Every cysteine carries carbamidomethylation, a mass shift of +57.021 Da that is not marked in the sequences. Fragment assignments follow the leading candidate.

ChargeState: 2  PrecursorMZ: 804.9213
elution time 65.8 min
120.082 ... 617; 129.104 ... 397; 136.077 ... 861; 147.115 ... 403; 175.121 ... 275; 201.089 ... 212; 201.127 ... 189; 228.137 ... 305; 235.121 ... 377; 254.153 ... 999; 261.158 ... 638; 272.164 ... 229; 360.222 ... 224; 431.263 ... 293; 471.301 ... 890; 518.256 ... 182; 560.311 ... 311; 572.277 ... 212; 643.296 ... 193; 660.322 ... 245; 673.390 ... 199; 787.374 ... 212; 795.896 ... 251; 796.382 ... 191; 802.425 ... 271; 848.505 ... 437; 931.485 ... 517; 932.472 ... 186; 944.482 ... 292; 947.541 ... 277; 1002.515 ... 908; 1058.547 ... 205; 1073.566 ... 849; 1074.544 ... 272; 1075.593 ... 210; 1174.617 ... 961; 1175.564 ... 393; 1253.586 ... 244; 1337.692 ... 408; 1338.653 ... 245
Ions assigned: [(147.12, "y1 +K"), (261.16, "y3 +GG"), (360.22, "y4 +V"), (431.26, "y5 +A"), (560.31, "y6 +E"), (673.39, "y7 +I"), (802.43, "y8 +E"), (931.49, "y9 +E"), (1002.52, "y10 +A"), (1073.57, "y11 +A"), (1174.62, "y12 +T"), (1337.69, "y13 +Y"), (272.16, "b3 +GTI"), (129.10, "y1-H2O"), (254.15, "b3-H2O"), (518.26, "b5-H2O"), (660.32, "b7-H2O"), (795.90, "precursor-H2O 2+"), (796.38, "precursor-NH3 2+"), (201.09, "internal AE"), (228.14, "internal AVG"), (136.08, "imm Y")]
Candidate: GTIYTAAEEIEAVGGK [secure]
Mods: none
Calculated monoisotopic mass: 1607.8043 Da
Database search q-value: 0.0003
Source protein: Hydroxysteroid dehydrogenase-like protein 2 (HSDL2, Q6YN16)
Location: 52-67
Protein's organism: Homo sapiens
Observed mass: 1607.828 Da
Peptide ends: one end was not made by the enzyme

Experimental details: Species: Homo sapiens. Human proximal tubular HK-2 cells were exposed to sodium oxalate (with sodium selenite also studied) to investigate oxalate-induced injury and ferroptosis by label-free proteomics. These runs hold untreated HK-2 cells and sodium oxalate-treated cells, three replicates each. Experimental condition: strain: HK-2; material: cells; treatment: sodium oxalate. Digestion was done with trypsin. These are HCD spectra acquired on Q Exactive.